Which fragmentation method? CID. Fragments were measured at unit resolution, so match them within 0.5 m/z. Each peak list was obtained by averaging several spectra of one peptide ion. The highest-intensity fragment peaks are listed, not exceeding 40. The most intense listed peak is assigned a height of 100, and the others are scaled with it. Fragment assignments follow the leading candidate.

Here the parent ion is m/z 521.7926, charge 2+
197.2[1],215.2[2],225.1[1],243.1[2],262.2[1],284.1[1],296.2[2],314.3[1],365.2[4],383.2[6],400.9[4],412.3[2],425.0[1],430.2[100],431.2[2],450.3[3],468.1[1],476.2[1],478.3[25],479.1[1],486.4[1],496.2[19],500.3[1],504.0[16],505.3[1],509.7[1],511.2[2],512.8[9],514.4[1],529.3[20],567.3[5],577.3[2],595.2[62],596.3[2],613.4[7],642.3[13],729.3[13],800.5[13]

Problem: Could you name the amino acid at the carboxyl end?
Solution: Lysine [K].

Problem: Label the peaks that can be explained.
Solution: b2 (243.1) | y7++ (365.2) | b4-H2O (383.2) | y8++ (400.9) | y4 (430.2) | y4 13C (431.2) | b5-H2O (496.2) | y5-H2O (511.2) | p-H2O++ (512.8) | y5 (529.3) | b6-H2O (595.2) | b6-H2O 13C (596.3) | b6 (613.4) | y6 (642.3) | y7 (729.3) | y8 (800.5)

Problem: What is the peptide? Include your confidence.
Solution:
- ELASLVPADK (0.99)

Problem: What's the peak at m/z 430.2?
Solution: m/z 430.2 is identified as y4, representing the last 4 residues (PADK), charge 1+.